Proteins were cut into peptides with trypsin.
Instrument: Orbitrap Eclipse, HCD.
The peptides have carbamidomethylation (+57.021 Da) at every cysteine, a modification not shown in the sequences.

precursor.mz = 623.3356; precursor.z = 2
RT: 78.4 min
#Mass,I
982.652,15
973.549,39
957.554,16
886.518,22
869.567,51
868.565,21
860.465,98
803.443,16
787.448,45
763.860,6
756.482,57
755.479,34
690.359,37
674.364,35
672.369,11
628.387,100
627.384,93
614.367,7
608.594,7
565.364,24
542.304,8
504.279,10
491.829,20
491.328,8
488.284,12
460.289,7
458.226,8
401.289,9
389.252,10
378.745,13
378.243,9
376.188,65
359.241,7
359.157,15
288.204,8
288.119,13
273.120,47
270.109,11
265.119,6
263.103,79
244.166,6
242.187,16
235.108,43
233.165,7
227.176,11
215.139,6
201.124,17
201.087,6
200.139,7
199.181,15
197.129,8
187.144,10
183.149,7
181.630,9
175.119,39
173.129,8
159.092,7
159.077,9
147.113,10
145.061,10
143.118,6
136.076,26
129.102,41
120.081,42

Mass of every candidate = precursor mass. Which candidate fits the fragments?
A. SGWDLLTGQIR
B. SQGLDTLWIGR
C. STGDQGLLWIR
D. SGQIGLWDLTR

D: SGQIGLWDLTR.

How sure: 0.99
What each peak is: 860.465 [y7], 273.120 [b3], 175.119 [y1], 973.549 [y8], 690.359 [y5], 803.443 [y6], 504.279 [y4], 389.252 [y3], 145.061 [b2], 542.304 [y9-H2O^2+], 159.092 [W immonium]
Probably mixed in: DFLLKPELLR (2+), giving 263.103 [b2], 288.204 [y2], 376.188 [b3], 401.289 [y3], 627.384 [y5], 755.479 [y6], 868.565 [y7]